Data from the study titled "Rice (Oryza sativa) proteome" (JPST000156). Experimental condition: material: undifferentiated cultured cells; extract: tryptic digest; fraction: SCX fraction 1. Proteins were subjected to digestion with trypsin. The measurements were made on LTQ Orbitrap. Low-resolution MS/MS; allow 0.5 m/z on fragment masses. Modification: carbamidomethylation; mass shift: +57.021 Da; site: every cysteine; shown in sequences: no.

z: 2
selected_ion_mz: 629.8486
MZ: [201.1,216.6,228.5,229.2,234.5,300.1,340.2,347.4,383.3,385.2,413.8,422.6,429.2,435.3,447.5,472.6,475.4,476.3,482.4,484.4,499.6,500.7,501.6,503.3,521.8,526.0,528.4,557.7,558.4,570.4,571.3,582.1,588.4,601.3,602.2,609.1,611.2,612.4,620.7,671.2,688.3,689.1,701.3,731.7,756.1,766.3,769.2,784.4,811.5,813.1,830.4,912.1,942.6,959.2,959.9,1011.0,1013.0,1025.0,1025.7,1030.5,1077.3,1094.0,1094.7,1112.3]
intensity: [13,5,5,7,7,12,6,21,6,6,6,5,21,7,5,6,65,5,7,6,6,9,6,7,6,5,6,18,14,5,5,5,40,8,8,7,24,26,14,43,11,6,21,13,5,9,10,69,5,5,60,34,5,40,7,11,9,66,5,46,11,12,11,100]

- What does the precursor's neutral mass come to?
  1257.683 Da, the result of (m/z minus 1.00728) times 2.

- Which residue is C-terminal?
  Lysine, written K.

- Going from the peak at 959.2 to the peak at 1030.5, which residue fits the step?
  Observed difference: 71.3. Matching residue: alanine (A). Residue mass: 71.0.

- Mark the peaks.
  347.4 = y3+; 475.4 = y4+; 588.4 = y5+; 701.3 = y6+; 830.4 = y7+; 959.2 = y8+; 1030.5 = y9+; 229.2 = b2+; 300.1 = b3+; 429.2 = b4+; 558.4 = b5+; 671.2 = b6+; 784.4 = b7+; 570.4 = y5-H2O+; 766.3 = b7-H2O+; 201.1 = a2+; 620.7 = precursor-H2O++; 476.3 = y4+ M+1

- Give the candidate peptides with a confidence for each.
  {"DLAEEILQLSK": 0.99}

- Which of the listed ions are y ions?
  y3, y4, y5, y6, y7, y8 and y9.